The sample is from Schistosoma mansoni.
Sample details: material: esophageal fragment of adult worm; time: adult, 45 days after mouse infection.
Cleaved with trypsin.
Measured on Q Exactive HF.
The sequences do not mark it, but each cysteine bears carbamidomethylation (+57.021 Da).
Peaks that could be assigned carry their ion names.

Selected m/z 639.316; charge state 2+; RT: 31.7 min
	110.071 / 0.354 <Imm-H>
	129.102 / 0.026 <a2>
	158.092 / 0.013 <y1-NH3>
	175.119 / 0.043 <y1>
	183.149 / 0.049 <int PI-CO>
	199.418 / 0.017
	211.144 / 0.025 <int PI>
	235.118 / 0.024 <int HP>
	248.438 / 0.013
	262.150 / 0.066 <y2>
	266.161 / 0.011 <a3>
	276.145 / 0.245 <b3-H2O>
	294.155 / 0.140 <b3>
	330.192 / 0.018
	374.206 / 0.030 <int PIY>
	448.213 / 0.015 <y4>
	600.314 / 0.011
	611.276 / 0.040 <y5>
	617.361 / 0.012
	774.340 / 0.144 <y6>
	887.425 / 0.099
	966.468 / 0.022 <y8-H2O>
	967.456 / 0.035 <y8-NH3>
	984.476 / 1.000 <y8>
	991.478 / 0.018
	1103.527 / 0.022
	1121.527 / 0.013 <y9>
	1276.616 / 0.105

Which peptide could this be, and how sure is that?
GVHPIYYGESR
ID confidence: 0.99